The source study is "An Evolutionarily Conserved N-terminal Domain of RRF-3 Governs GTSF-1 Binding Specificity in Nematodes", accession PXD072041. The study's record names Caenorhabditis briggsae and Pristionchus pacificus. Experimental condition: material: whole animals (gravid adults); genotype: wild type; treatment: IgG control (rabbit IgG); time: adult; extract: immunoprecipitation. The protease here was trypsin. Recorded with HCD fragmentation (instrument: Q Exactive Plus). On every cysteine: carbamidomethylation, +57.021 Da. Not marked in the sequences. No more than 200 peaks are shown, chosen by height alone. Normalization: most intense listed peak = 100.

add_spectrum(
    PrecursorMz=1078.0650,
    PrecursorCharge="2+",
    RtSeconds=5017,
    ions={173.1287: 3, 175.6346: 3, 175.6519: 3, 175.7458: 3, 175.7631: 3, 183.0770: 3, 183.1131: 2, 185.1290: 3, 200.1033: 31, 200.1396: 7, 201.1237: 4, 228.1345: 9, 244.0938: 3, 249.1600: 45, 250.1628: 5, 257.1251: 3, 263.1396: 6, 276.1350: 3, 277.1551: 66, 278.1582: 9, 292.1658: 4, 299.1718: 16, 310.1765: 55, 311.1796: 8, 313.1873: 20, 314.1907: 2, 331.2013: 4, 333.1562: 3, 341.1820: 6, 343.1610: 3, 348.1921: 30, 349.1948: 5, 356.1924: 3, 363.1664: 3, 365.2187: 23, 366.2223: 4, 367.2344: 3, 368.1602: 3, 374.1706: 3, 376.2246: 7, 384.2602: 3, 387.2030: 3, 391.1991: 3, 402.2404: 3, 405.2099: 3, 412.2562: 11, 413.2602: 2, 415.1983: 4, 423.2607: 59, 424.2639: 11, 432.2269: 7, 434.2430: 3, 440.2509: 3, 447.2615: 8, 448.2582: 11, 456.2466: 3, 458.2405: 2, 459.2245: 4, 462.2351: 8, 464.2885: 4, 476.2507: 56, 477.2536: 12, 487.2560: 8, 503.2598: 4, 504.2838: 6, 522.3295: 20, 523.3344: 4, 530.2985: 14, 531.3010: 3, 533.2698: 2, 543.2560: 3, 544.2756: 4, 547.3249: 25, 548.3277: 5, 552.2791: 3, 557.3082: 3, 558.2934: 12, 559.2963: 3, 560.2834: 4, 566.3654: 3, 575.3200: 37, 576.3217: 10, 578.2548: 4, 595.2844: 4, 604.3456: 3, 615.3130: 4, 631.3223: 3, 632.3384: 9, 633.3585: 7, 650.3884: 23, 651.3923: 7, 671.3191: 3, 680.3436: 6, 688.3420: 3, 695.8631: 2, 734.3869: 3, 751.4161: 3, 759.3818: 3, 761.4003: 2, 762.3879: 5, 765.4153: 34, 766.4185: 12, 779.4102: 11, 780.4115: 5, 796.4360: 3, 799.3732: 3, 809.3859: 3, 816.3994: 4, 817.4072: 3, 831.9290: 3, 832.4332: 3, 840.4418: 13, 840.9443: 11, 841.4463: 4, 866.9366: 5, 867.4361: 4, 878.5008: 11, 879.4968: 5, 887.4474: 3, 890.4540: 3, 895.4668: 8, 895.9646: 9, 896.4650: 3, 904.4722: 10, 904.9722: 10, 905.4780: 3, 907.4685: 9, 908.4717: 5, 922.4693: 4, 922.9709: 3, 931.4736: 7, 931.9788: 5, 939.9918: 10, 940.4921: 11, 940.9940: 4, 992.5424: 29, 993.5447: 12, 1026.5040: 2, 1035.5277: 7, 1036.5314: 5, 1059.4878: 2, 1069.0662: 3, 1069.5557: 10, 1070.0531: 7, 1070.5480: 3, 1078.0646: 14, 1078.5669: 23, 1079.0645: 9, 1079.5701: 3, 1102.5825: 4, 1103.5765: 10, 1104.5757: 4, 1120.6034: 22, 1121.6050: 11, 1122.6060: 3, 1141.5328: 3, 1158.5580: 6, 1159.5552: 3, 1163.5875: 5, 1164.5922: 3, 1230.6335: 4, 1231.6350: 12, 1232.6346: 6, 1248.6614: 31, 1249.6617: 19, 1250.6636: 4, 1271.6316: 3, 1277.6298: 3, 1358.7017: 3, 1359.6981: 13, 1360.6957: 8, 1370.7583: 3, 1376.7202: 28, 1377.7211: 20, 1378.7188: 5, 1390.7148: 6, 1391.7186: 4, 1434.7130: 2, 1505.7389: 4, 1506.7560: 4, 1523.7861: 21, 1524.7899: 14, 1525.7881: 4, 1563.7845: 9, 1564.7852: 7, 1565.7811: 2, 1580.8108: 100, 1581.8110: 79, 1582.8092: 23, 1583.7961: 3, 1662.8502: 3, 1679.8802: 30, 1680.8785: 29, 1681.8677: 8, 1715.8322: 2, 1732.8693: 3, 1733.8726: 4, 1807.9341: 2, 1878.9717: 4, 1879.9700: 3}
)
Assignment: YLAQVGFQQQNIDQVLYK
Match probability: 0.99
PTMs: none | Chemical formula: C99H151N25O29 | Calculated mass: 2154.1110 Da | Intensity explained: 86% | Bonds covered: 15 of 17
Assigned peaks: 310.1765: y2, 423.2607: y3, 522.3295: y4, 650.3884: y5, 765.4153: y6, 878.5008: y7, 992.5424: y8, 1120.6034: y9, 1248.6614: y10, 1376.7202: y11, 1523.7861: y12, 1580.8108: y13, 1679.8802: y14, 840.4418: y14++, 1807.9341: y15, 904.4722: y15++, 1878.9717: y16, 939.9918: y16++, 277.1551: b2, 348.1921: b3, 476.2507: b4, 575.3200: b5, 632.3384: b6, 779.4102: b7, 907.4685: b8, 1035.5277: b9, 1163.5875: b10, 1277.6298: b11, 1390.7148: b12, 1505.7389: b13, 1732.8693: b15, 292.1658: y2-H2O, 633.3585: y5-NH3, 1102.5825: y9-H2O, 1103.5765: y9-NH3, 1231.6350: y10-NH3, 1358.7017: y11-H2O, 1359.6981: y11-NH3, 680.3436: y11-NH3++, 1506.7560: y12-NH3, 1563.7845: y13-NH3, 1662.8502: y14-NH3, 831.9290: y14-NH3++, 895.4668: y15-H2O++, 931.4736: y16-NH3++, 458.2405: b4-H2O, 459.2245: b4-NH3, 557.3082: b5-H2O, 558.2934: b5-NH3, 615.3130: b6-NH3, 761.4003: b7-H2O, 1715.8322: b15-NH3, 249.1600: a2, 448.2582: a4, 547.3249: a5, 604.3456: a6, 751.4161: a7, 1069.0662: precursor-H2O++, 1069.5557: precursor-NH3++, 1078.0646: precursor++, 185.1290: int LA, 200.1033: int AQ, 200.1396: int QV-CO, 228.1345: int QV, 244.0938: int DQ, 257.1251: int QQ, 276.1350: int FQ, 299.1718: int AQV, 313.1873: int LAQ, 333.1562: int GFQ, 343.1610: int NID, 356.1924: int QNI, 376.2246: int VLY, 412.2562: int LAQV, 432.2269: int QVGF, 456.2466: int IDQV, 504.2838: int QVLY, 250.1628: a2 isotope, 278.1582: b2 isotope, 311.1796: y2 isotope, 314.1907: int LAQ isotope, 349.1948: b3 isotope, 413.2602: int LAQV isotope, 424.2639: y3 isotope, 477.2536: b4 isotope, 523.3344: y4 isotope, 548.3277: a5 isotope, 559.2963: b5-NH3 isotope, 576.3217: b5 isotope, 651.3923: y5 isotope, 766.4185: y6 isotope, 780.4115: b7 isotope, 832.4332: y14-NH3++ isotope, 840.9443: y14++ isotope, 841.4463: y14++ 2nd isotope, 879.4968: y7 isotope, 895.9646: y15-H2O++ isotope, 896.4650: y15-H2O++ 2nd isotope, 904.9722: y15++ isotope, 905.4780: y15++ 2nd isotope, 908.4717: b8 isotope, 931.9788: y16-NH3++ isotope, 940.4921: y16++ isotope, 940.9940: y16++ 2nd isotope, 993.5447: y8 isotope, 1036.5314: b9 isotope, 1070.0531: precursor-NH3++ isotope, 1070.5480: precursor-NH3++ 2nd isotope, 1078.5669: precursor++ isotope, 1079.0645: precursor++ 2nd isotope, 1079.5701: precursor++ 3rd isotope, 1104.5757: y9-NH3 isotope, 1121.6050: y9 isotope, 1122.6060: y9 2nd isotope, 1164.5922: b10 isotope, 1232.6346: y10-NH3 isotope, 1249.6617: y10 isotope, 1250.6636: y10 2nd isotope, 1360.6957: y11-NH3 isotope, 1377.7211: y11 isotope, 1378.7188: y11 2nd isotope, 1391.7186: b12 isotope, 1524.7899: y12 isotope, 1525.7881: y12 2nd isotope, 1564.7852: y13-NH3 isotope, 1565.7811: y13-NH3 2nd isotope, 1581.8110: y13 isotope, 1582.8092: y13 2nd isotope, 1680.8785: y14 isotope, 1681.8677: y14 2nd isotope, 1733.8726: b15 isotope, 1879.9700: y16 isotope